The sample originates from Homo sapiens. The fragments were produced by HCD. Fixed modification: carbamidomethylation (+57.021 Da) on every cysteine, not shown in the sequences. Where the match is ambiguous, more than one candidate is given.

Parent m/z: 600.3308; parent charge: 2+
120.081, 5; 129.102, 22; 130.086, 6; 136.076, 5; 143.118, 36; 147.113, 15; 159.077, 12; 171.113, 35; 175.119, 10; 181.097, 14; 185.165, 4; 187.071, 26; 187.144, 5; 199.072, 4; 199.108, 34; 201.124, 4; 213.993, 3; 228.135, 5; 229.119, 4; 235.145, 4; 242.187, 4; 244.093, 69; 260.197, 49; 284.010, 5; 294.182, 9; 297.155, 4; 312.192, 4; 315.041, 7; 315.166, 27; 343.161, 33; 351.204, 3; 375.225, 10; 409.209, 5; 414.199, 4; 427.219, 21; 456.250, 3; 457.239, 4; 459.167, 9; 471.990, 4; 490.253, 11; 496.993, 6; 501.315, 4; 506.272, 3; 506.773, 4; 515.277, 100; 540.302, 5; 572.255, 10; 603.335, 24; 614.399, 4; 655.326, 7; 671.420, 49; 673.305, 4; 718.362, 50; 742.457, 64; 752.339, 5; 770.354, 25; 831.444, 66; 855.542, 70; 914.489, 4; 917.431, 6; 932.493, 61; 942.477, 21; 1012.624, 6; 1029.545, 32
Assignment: GLPTIDIDDLK
Conf.: very strong
Modifications: none
Formula: C53H90N12O19
Mass error: +2.1 ppm
Explained intensity: 54%
Bonds covered: 9 of 10
Protein: E3 ubiquitin-protein ligase HUWE1 (HUWE1, Q7Z6Z7)
Taxon: Homo sapiens
Observed mass: 1198.647 Da
Ion assignments:
y1	147.113
y2	260.197
y3	375.225
y4	490.253
y5	603.335
y6	718.362
y7	831.444
y8	932.493
y9	1029.545
y9++	515.277
b2	171.113
y1-H2O	129.102
y1-NH3	130.086
y2-H2O	242.187
y8-H2O	914.489
y9-H2O++	506.272
b4-H2O	351.204
a2	143.118
internal PT-H2O	181.097
internal PT	199.108
internal ID-CO	201.124
internal ID	229.119
internal LPT-H2O	294.182
internal LPT	312.192
internal PTID	427.219
internal PTIDI	540.302
internal PTIDID	655.326
y9-H2O++ 13C	506.773